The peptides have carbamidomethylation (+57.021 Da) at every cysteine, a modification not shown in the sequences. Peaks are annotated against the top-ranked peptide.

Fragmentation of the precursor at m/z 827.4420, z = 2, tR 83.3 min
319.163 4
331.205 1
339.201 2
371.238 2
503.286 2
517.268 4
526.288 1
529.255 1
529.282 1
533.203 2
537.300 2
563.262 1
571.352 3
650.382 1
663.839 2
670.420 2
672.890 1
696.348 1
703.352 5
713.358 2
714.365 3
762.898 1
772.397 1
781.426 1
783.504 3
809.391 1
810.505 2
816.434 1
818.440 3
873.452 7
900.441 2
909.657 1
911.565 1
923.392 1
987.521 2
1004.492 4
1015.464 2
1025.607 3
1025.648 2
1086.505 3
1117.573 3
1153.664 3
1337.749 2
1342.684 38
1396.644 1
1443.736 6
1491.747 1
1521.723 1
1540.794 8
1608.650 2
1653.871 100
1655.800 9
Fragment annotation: [(331.205, "y3"), (339.201, "internal PQL"), (517.268, "y5"), (537.300, "b5"), (650.382, "b6"), (703.352, "y6"), (713.358, "y13-H2O(2+)"), (781.426, "b7"), (816.434, "y7"), (818.440, "p-H2O(2+)"), (873.452, "y8"), (1004.492, "y9"), (1117.573, "y10"), (1342.684, "y12"), (1443.736, "y13"), (1540.794, "y14"), (1653.871, "p")]
Match: LPTPQLMGLWGEGVR, 99%
Monoisotopic mass: 1652.8708 Da; Precursor error: -0.8 ppm; Share of listed intensity explained: 73%; Bond coverage: 10 of 14; Protein: Complement component C8 beta chain (LOC116045616, A0A8D0AA01); Residues: 443-457; Neutral mass: 1652.869 Da; Stretches of unproven order: P4-Q5, G11-E12, G13-R15

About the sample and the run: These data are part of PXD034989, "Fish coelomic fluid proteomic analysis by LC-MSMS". Enzymatic digestion was performed using trypsin. Recorded on timsTOF Pro.